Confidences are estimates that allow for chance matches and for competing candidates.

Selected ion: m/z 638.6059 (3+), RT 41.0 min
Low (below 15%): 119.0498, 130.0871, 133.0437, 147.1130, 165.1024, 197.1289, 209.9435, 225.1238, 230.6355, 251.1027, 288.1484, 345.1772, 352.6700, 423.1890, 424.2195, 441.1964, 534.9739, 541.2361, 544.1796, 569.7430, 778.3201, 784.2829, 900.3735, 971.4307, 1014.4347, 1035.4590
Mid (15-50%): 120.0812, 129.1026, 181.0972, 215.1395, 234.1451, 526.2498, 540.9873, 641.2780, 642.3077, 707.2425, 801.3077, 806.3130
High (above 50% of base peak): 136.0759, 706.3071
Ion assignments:
120.0812  imm(F)
129.1026  y1-H2O
130.0871  y1-NH3
133.0437  imm(C(cam))
136.0759  imm(Y)
147.1130  y1
234.1451  y2
345.1772  y3-H2O
526.2498  y4
541.2361  y9-H2O 2+
641.2780  y5
784.2829  y6-NH3
801.3077  y6
900.3735  y7
1014.4347  b8
Likeliest peptide: YC[+57.0215]DKFTQAVC[+57.0215]DYESK
Confidence in the match: 99%
Modifications: carbamidomethylation on C2 and carbamidomethylation on C10
Calculated monoisotopic mass: 1912.7972 Da
Precursor mass error: -0.7 ppm
Matched intensity: 49%
Bond coverage: 6 of 14
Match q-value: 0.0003
Protein: Spore coat peptide assembly protein CotF (cotF, Q189E5)
Organism: Clostridioides difficile
Residues the ladder does not order: Y1-A8, Y12-E13

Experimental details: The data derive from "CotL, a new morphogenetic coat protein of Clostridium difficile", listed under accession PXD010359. Organism of origin: Clostridioides difficile 630. Recorded for this sample: strain: 630; material: spores; extract: total spore proteins, urea 8 M. Enzymatic digestion was performed using trypsin. Instrument and fragmentation method: Q Exactive HF, HCD.